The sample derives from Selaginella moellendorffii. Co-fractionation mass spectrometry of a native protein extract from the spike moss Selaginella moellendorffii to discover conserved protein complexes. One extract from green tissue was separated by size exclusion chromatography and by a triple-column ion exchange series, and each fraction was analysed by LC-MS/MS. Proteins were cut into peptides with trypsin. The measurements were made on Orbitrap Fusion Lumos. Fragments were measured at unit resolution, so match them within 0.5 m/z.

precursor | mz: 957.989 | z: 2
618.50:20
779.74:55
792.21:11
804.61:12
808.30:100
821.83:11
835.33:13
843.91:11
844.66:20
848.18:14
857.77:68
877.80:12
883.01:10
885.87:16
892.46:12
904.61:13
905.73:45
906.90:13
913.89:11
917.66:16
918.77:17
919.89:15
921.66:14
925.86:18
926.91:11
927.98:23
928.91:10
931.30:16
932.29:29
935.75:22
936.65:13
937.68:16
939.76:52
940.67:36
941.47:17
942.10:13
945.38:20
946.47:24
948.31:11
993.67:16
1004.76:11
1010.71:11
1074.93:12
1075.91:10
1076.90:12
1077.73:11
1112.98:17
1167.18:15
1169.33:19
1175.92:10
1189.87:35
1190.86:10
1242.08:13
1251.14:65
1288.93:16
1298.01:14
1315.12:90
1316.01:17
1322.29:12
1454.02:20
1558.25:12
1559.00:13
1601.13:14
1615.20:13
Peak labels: 618.50: y6; 804.61: y7; 905.73: y8; 1004.76: y9; 1189.87: y11; 1288.93: y12; 779.74: y15++; 1615.20: y16; 808.30: y16++; 857.77: y17++; 1010.71: b11; 1298.01: b13; 1454.02: b15; 1601.13: b16; 993.67: b11-NH3; 906.90: y8 M+1; 1190.86: y11 M+1
Putative peptide: SNVGPGDVNAVTWGVFPAK
Chance of being right: 99%
Calculated mass: 1913.9636 Da; Intensity explained: 35%; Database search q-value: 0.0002; Observed mass: 1913.963 Da